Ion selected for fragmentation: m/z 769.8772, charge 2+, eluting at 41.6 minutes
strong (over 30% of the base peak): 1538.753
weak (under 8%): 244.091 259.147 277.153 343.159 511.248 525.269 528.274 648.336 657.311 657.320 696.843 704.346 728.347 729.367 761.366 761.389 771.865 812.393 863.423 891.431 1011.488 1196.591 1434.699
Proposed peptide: NEVGKEAYQMLEK
Assignment confidence: 99%
Could also be: n/a
PTMs: none
Precursor error: -3.1 ppm
Protein: Isopenicillin N synthase (SAMN05444388_110146, A0A1M5SVI7)
Protein positions: 130-142
Cleavage: one end was not made by the enzyme
Residues whose order the peaks leave open: N1-E2, G4-K5, Q9-K13
Identified fragments:
244.09 → b2
343.16 → b3
511.25 → b5-NH3
528.27 → b5
648.34 → y5
657.32 → b6
704.35 → y12-NH3²⁺
728.35 → b7
761.37 → prec-NH3²⁺
1011.49 → y8
1196.59 → y10
1538.75 → prec

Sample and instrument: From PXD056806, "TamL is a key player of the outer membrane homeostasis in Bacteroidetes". Taxon: Flavobacterium johnsoniae. The sample: medium: CYE medium. Digestion of the proteins employed trypsin. Measured on timsTOF Pro.